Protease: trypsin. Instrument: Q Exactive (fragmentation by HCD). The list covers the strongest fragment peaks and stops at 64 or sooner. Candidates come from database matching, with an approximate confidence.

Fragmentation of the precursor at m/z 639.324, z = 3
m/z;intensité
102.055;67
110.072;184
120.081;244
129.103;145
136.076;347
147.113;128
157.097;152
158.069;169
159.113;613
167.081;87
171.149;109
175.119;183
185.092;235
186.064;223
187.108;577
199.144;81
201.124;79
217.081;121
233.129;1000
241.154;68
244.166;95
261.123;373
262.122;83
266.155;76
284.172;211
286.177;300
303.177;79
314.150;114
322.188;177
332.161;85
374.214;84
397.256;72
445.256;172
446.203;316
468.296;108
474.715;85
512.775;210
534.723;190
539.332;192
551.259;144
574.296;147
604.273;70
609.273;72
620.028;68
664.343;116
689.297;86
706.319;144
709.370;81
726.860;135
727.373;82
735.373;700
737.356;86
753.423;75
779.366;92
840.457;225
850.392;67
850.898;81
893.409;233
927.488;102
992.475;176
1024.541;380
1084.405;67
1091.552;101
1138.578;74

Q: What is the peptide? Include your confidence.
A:
- VSPYPSFNPSSDVAALHK (0.99)

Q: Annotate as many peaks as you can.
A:
- 110.072: immonium H
- 120.081: immonium F
- 129.103: y1-H2O+
- 136.076: immonium Y
- 147.113: y1+
- 157.097: SP-CO internal
- 159.113: a2+
- 167.081: SP-H2O internal
- 185.092: SP internal
- 187.108: b2+
- 233.129: PY-CO internal
- 261.123: PY internal
- 284.172: y2+
- 314.150: PSF-H2O internal
- 322.188: ALH internal
- 332.161: PSF internal
- 397.256: y3+
- 446.203: PSFN internal
- 468.296: y4+
- 512.775: y10++
- 539.332: y5+
- 706.319: PYPSFN internal
- 726.860: y14-NH3++
- 735.373: y14++
- 753.423: y7+
- 840.457: y8+
- 927.488: y9+
- 1024.541: y10+
- 1138.578: y11+

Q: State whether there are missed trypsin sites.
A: None present.